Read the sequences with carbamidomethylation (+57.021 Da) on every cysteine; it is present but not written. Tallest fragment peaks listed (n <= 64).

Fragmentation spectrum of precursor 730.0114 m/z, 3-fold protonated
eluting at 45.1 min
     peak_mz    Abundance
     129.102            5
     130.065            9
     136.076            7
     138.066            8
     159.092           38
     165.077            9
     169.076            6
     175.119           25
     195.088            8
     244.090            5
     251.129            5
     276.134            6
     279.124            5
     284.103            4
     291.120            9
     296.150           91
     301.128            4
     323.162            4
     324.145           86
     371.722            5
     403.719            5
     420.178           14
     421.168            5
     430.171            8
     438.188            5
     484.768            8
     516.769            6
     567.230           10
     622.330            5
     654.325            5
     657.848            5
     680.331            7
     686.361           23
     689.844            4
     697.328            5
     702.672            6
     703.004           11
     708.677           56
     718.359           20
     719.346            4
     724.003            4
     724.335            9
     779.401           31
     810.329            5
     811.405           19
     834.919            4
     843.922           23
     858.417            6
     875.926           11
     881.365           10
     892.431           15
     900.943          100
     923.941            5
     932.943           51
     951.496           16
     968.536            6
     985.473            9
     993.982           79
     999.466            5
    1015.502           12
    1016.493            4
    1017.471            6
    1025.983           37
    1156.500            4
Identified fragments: 175.119: y1 +R, 403.719: y6²⁺, 516.769: y8²⁺ +PQ[+0.9840], 654.325: y10²⁺ +FQ, 689.844: y11²⁺ +A, 718.359: y12²⁺ +G, 811.405: y13²⁺ +W, 875.926: y14²⁺ +E, 932.943: y15²⁺ +N, 1025.983: y16²⁺ +W, 324.145: b2 +HW, 438.188: b3 +N, 567.230: b4 +E, 810.329: b6 +WG, 881.365: b7 +A, 1156.500: b9 +FQ, 371.722: y6-CH4SO²⁺, 1015.502: y8-NH3, 484.768: y8-CH4SO²⁺, 622.330: y10-CH4SO²⁺, 657.848: y11-CH4SO²⁺, 686.361: y12-CH4SO²⁺, 779.401: y13-CH4SO²⁺, 843.922: y14-CH4SO²⁺, 900.943: y15-CH4SO²⁺, 923.941: y15-H2O²⁺, 993.982: y16-CH4SO²⁺, 1017.471: y16-NH3²⁺, 420.178: b3-H2O, 421.168: b3-NH3, 296.150: a2, 708.677: parent-CH4SO³⁺, 724.003: parent-H2O³⁺, 724.335: parent-NH3³⁺, 276.134: internal-FQ, 301.128: internal-WN, 430.171: internal-WNE, 159.092: immonium W
Possible sequences:
  HWNEWGAFQPQ[+0.9840]M[+15.9949]QSLRR: favoured
  HWNEWGAFQPQM[+15.9949]Q[+0.9840]SLRR: outside chance
From protein: Beta-crystallin B1 (CRYBB1, P53674)
Protein positions: 215-231
Measured neutral mass: 2187.012 Da

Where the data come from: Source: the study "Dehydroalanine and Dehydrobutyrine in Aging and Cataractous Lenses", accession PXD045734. Origin (species): Homo sapiens. Conditions of this sample: material: lens fiber cells; extract: urea-insoluble fraction; lens region: cortex. Enzyme used for proteolysis: trypsin. Instrument: Q Exactive (fragmentation by HCD).